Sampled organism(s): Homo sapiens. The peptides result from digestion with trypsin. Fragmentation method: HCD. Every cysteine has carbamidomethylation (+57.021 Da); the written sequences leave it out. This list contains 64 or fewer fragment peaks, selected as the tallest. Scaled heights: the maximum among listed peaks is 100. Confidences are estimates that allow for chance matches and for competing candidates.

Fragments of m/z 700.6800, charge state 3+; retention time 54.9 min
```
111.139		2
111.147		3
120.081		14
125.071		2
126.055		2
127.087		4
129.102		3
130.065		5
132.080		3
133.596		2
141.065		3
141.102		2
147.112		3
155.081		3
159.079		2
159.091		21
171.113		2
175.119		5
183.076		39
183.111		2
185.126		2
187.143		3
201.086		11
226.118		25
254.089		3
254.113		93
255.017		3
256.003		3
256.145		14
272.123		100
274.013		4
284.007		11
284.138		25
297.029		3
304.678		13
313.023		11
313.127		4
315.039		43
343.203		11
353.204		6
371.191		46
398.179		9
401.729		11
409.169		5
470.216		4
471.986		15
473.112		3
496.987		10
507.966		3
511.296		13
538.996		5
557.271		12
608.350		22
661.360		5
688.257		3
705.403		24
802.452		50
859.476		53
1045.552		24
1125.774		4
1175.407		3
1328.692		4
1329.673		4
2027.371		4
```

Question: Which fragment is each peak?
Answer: b3 = 272.123 | b3-18 = 254.113 | y9 = 859.476 | y8 = 802.452 | b4 = 371.191 | b2-18 = 183.076 | int. PW = 284.138 | y10 = 1045.552 | y7 = 705.403 | y6 = 608.350 | W immonium = 159.091 | int. PW-28 = 256.145 | y6^2+ = 304.678 | y5 = 511.296 | b5 = 557.271 | b2 = 201.086 | y3 = 343.203 | y8^2+ = 401.729 | y7^2+ = 353.204 | y1 = 175.119 | int. PWW = 470.216 | y12 = 1328.692 | int. GP-28 = 127.087 | int. GP = 155.081 | int. AV = 171.113

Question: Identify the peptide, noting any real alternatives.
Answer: [+42.0106]-ASAVWGSAPWWGPPPPAPAR (confidence 0.90)

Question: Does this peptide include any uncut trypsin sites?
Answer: The peptide contains none.

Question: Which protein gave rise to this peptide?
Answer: Transmembrane protein 102 (TMEM102, Q8N9M5), residues 2 to 21.